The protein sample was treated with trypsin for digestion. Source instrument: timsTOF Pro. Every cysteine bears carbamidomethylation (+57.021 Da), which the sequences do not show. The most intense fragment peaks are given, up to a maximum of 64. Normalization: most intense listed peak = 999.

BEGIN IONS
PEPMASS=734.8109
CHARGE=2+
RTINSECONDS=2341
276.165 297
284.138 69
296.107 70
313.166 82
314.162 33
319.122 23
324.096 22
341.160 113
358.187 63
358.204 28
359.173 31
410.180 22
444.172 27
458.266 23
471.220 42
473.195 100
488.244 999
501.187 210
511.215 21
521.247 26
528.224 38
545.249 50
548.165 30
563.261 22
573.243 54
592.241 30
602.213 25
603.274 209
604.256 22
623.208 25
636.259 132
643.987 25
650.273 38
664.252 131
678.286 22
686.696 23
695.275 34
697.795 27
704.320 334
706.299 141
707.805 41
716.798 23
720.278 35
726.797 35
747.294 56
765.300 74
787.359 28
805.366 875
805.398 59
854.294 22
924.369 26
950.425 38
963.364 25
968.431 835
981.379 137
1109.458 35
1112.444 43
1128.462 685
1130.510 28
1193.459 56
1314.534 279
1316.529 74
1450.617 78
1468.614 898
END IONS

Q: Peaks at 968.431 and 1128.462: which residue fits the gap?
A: The two peaks differ by 160.031; this matches cysteine (C) with carbamidomethylation, residue mass 160.031.

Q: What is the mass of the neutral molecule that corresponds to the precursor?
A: Mass (neutral) 1467.607 Da, computed as (m/z − 1.00728) × 2.

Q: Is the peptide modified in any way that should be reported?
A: None.

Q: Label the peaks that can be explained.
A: y2+ 276.165; PW internal 284.138; a3+ 313.166; b3+ 341.160; PWC internal 444.172; y4-NH3+ 471.220; a4+ 473.195; y4+ 488.244; b4+ 501.187; y5+ 603.274; a5+ 636.259; b5+ 664.252; y11-NH3++ 697.795; y6+ 704.320; y11++ 706.299; b6-H2O+ 747.294; b6+ 765.300; y7-H2O+ 787.359; y7+ 805.366; y8-H2O+ 950.425; b8-H2O+ 963.364; y8+ 968.431; b8+ 981.379; y9+ 1128.462; b10+ 1193.459; y10+ 1314.534; precursor+ 1468.614

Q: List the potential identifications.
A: GPWCYTTDPDTR
How sure: high, 99%

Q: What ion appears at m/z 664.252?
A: The peak at m/z 664.252 is the ion b5+, which here means the first 5 residues (GPWCY), charge 1+.

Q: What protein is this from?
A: Plasminogen (LOC110529597, A0A8C7WIX3, Oncorhynchus mykiss), residues 161 to 172 (shared; other genes: 1).

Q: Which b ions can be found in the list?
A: b3, b4, b5, b6, b8 and b10.